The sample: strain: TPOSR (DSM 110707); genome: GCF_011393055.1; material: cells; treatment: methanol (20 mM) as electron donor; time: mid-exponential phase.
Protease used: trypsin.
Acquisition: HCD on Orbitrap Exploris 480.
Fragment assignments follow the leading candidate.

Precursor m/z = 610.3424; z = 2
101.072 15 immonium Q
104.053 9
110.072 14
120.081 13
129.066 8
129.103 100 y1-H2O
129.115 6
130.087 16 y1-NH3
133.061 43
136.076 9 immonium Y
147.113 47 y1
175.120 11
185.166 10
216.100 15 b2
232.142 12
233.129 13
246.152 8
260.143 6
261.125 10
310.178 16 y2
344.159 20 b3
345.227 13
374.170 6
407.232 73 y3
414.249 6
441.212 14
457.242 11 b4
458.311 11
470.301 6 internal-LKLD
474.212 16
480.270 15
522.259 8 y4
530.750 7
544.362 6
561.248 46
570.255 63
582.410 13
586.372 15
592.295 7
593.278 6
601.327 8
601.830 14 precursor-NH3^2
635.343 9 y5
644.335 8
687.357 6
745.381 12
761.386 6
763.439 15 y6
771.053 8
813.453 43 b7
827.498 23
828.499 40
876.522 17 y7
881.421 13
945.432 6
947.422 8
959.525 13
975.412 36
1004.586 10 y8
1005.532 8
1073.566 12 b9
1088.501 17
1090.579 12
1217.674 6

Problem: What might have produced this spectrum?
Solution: TNQLKLDPYK 99%

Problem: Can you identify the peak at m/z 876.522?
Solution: For m/z 876.522, the assignment is y7: the last 7 residues (LKLDPYK), charge 1+.

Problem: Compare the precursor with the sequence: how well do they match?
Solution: Calculation gives m/z 610.3377, hence an error of +7.7 ppm.